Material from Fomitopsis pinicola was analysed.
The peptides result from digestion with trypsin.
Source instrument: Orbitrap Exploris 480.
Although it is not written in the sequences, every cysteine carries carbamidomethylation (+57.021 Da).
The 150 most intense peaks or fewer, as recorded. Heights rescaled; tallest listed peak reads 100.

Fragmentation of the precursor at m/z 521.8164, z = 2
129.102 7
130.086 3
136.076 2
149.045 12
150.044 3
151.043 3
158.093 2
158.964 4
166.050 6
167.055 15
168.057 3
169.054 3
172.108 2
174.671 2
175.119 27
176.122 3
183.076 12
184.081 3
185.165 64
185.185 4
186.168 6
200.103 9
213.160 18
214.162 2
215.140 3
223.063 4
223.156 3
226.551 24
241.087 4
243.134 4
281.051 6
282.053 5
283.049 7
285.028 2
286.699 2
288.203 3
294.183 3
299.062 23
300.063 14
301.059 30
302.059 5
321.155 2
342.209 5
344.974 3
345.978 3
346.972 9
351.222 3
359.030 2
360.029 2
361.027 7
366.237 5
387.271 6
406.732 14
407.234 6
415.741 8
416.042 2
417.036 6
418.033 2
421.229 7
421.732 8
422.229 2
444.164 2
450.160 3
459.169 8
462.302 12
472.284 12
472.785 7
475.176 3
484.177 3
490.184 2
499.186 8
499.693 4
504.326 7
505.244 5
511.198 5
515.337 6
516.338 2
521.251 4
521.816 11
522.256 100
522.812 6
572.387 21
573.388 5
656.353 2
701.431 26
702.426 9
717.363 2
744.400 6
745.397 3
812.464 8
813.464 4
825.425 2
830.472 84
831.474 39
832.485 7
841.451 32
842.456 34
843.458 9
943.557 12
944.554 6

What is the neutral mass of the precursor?
1041.618 Da, the result of (m/z minus 1.00728) times 2.

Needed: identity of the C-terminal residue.
R = arginine.

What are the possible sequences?
VIEEGKVIR
Certainty: 0.99

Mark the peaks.
158.093 y1-NH3+, 175.119 y1+, 176.122 y1+ M+1, 185.165 a2+, 186.168 a2+ M+1, 213.160 b2+, 214.162 b2+ M+1, 215.140 internal IE-CO, 243.134 internal IE, 286.699 y5++, 288.203 y2+, 351.222 y6++, 387.271 y3+, 406.732 y7-H2O++, 407.234 y7-H2O++ M+1, 415.741 y7++, 472.284 y8++, 472.785 y8++ M+1, 521.816 prec++, 572.387 y5+, 573.388 y5+ M+1, 701.431 y6+, 812.464 y7-H2O+, 813.464 y7-H2O+ M+1, 830.472 y7+, 831.474 y7+ M+1, 943.557 y8+, 944.554 y8+ M+1

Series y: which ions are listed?
y1, y2, y3, y5, y6, y7 and y8.

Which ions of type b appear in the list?
b2.

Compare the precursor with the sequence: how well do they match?
Expected m/z 521.8164; deviation 0.0 ppm.

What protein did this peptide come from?
Rab GDP dissociation inhibitor (FOMPIDRAFT_1022074, S8G0J5, Fomitopsis schrenkii), residues 300 to 308.